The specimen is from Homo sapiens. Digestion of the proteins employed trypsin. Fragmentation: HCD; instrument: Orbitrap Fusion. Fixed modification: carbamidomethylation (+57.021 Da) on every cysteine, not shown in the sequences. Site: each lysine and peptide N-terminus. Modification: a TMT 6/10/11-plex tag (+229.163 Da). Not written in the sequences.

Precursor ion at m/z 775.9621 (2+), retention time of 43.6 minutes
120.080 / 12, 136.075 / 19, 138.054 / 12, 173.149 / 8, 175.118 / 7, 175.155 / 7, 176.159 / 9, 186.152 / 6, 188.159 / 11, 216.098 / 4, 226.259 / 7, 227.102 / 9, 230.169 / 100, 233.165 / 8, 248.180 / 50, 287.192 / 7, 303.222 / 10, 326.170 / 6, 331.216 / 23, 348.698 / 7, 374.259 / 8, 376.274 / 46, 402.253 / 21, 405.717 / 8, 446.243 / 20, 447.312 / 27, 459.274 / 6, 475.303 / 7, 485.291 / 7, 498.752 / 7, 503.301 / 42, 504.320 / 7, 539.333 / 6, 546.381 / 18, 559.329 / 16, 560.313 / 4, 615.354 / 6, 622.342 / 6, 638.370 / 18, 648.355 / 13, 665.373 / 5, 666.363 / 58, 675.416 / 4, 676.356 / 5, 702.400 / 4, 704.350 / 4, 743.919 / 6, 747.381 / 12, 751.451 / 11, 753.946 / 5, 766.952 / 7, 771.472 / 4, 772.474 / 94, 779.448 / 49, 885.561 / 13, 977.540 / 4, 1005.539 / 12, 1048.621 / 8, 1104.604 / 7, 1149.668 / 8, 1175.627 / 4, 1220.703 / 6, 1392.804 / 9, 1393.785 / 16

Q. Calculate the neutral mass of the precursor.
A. (m/z − 1.00728) × 2 = 1549.910 Da.

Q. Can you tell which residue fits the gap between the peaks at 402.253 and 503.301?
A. Between the peaks lies a gap of 101.048, matching threonine (T), for which the residue mass is 101.048.

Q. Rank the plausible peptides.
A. TATYLPEVAK
Probability correct: 99%

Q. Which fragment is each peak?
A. {"immonium Y": 136.075, "internal-PE": 227.102, "whole tag": 230.169, "a1": 303.222, "internal-PEV": 326.170, "b1": 331.216, "a2": 374.259, "y1": 376.274, "b2": 402.253, "y2": 447.312, "a3": 475.303, "b3-H2O": 485.291, "b3": 503.301, "y3": 546.381, "a4": 638.370, "b4-H2O": 648.355, "b4": 666.363, "y4": 675.416, "a5": 751.451, "parent-H2O++": 766.952, "y5": 772.474, "b5": 779.448, "y6": 885.561, "b7": 1005.539, "y7": 1048.621, "b8": 1104.604, "y8": 1149.668, "y9": 1220.703}

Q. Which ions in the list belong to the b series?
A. b1, b2, b3, b4, b5, b7 and b8.

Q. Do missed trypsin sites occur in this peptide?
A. No, none.

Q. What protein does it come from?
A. Nuclear protein AMMECR1 (AMMECR1, Q9Y4X0), residues 252 to 261 (not unique: other genes encoding it, 1).

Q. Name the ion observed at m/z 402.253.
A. The peak at m/z 402.253 is b2: the first 2 residues (TA), charge 1+.